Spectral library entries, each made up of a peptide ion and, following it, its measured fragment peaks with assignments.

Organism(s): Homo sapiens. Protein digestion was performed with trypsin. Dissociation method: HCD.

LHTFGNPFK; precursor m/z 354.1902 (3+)
BEGIN PEAKS
1) 84.045/10
2) 84.082/41 "imm K-NH3"
3) 86.097/60 "imm L/I"
4) 87.056/14 "imm N"
5) 107.050/8
6) 110.072/11 "imm H"
7) 120.081/100 "imm F"
8) 129.103/46 "y1-H2O"
9) 130.087/28 "y1-NH3"
10) 141.066/23
11) 147.113/61 "y1"
12) 158.093/9
13) 165.103/16
14) 169.061/25
15) 186.088/48
16) 196.121/15 "y3^2"
17) 204.135/22
18) 217.135/9
19) 227.176/9
20) 236.116/24
21) 236.141/9
22) 251.151/16 "b2"
23) 254.150/16
24) 276.136/8
25) 276.172/8 "y2-H2O"
26) 285.010/11
27) 294.182/61 "y2"
28) 317.220/8
29) 330.853/23
30) 367.235/13
31) 368.239/18
32) 391.236/15 "y3"
33) 407.266/13
34) 408.270/21
35) 431.306/11
36) 520.349/11
37) 521.354/31
38) 542.339/10
39) 618.371/27
40) 635.397/20
END PEAKS
Probability: 95%

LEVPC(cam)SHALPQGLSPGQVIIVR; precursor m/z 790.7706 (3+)
BEGIN PEAKS
1) 169.098/9
2) 175.120/25 "y1"
3) 186.124/10
4) 201.124/11 "internal LS"
5) 215.140/33 "a2"
6) 226.119/14 "internal PQ"
7) 243.135/79 "b2"
8) 283.140/20 "internal PQG"
9) 319.173/12
10) 342.204/9 "b3"
11) 374.149/11
12) 396.225/9 "internal LPQG"
13) 428.288/21
14) 441.283/23 "y8^2"
15) 491.222/14
16) 500.357/11 "y4"
17) 553.220/15 "internal PC(cam)SHA"
18) 599.427/11 "y5"
19) 620.264/15
20) 666.304/40 "internal PC(cam)SHAL"
21) 682.411/10 "y13^2"
22) 717.398/19
23) 738.431/13
24) 765.379/9
25) 784.510/17 "y7"
26) 830.481/13
27) 881.559/100 "y8"
28) 891.419/13
29) 894.425/16 "b8"
30) 901.522/11
31) 948.437/9
32) 968.593/50 "y9"
33) 1007.504/33 "b9"
34) 1015.051/18 "y19^2"
35) 1015.559/41 "y19^2 M+1"
36) 1016.452/12
37) 1114.626/9
38) 1138.702/21 "y11"
39) 1163.535/9
40) 1363.811/33 "y13"
END PEAKS
Probability: 99%

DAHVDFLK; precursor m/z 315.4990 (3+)
BEGIN PEAKS
1) 70.030/5
2) 70.066/20
3) 72.082/39 "imm V"
4) 84.082/54 "imm K-NH3"
5) 86.097/82 "imm L/I"
6) 88.040/67 "a1"
7) 102.092/7
8) 110.072/33 "imm H"
9) 120.081/100 "imm F"
10) 123.117/6
11) 129.103/49 "y1-H2O"
12) 130.087/52 "y1-NH3"
13) 147.113/67 "y1"
14) 159.077/8 "a2"
15) 175.120/7
16) 204.137/6 "y3^2"
17) 209.104/14 "internal AH"
18) 233.165/7
19) 234.178/13
20) 234.680/15
21) 242.187/6 "y2-H2O"
22) 260.198/34 "y2"
23) 261.098/7
24) 264.110/14
25) 266.667/10
26) 272.045/6
27) 288.205/5
28) 289.093/21
29) 324.131/9 "b3"
30) 363.179/9
31) 379.713/9 "y6^2"
32) 388.162/7
33) 407.267/11 "y3"
34) 423.200/7 "b4"
35) 461.180/15
36) 478.208/8
37) 503.189/14
38) 532.330/6
39) 538.231/5 "b5"
40) 621.362/5 "y5"
END PEAKS
Probability: 99%